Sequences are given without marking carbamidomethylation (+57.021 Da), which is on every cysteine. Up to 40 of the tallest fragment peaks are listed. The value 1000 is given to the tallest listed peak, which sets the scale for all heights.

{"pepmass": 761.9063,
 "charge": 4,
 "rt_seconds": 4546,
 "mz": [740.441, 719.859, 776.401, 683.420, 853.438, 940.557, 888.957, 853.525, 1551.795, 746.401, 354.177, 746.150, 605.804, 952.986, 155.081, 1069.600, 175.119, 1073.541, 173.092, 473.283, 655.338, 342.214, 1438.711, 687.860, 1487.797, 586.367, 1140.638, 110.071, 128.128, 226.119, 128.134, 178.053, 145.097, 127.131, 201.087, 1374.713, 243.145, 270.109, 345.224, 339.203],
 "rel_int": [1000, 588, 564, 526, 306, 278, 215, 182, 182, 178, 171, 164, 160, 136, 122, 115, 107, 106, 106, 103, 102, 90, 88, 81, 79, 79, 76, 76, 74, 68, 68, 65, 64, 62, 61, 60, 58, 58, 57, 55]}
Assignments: Imm-H 110.071, a2 145.097, b2-H2O 155.081, b2 173.092, y1 175.119, internal AE 201.087, internal PGA 226.119, b4-H2O 339.203, y6++ 342.214, y3 345.224, internal PGAQ 354.177, y4 473.283, y5 586.367, b12++ 605.804, b13++ 655.338, y6 683.420, b14++ 719.859, y7 740.441, b15++ 776.401, b17++ 853.438, y8 853.525, b18++ 888.957, y9 940.557, b19++ 952.986, y10 1069.600, b11 1073.541, y11 1140.638, b14-CH4SO 1374.713, b14 1438.711, b15-CH4SO 1487.797, b15 1551.795
Proposed peptide: TALAM(+15.99)GADRGIHVEIPGAQAESLGPLQVAR (almost certain, 99%)
Calculated mass: 3043.5873 Da; Matched intensity: 88%; Residues whose order the peaks leave open: T1-A2, L3-I11, P16-G17, V28-A29

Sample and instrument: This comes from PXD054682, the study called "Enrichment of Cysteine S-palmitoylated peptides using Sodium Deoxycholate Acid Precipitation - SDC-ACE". Species listed for the study: Acyrthosiphon pisum and Mus musculus. Conditions of this sample: material: tissue membrane protein fraction (pooled TMT mix of six tissues); tmt channels: kidney, heart, brain, liver, brown adipose tissue, white adipose tissue (2 replicates each), tissue mixture; extract: SDC-ACE enriched de-palmitoylated peptides; method: TMTpro labelling, high pH RP fractionation, Orbitrap Exploris 480, HCD; fraction: high pH fraction 01. Protease: trypsin. These are HCD spectra.